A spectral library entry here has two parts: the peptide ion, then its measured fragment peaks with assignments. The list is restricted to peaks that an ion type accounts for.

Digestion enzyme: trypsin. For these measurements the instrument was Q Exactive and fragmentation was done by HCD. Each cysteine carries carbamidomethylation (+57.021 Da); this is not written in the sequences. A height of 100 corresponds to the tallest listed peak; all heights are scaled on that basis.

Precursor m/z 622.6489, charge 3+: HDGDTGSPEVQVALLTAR
158.092 / 6.0 <y1-NH3>
175.119 / 27.2 <y1>
246.156 / 4.6 <y2>
253.093 / 8.7 <b2>
326.172 / 9.3 <PEV internal>
330.178 / 5.9 <y3-NH3>
347.204 / 14.6 <y3>
425.141 / 6.2 <b4>
427.266 / 3.5 <y8-H2O++>
443.263 / 3.9 <y4-NH3>
454.229 / 4.8 <PEVQ internal>
460.290 / 20.8 <y4>
573.374 / 27.4 <y5>
583.210 / 5.1 <b6>
644.408 / 100.0 <y6>
652.229 / 20.7 <b7-H2O>
670.241 / 24.7 <b7>
743.477 / 84.4 <y7>
854.515 / 5.9 <y8-NH3>
871.532 / 28.3 <y8>
896.332 / 30.4 <b9>
970.601 / 8.5 <y9>
995.406 / 11.3 <b10>
1123.459 / 11.8 <b11>
Certainty: confident, 99%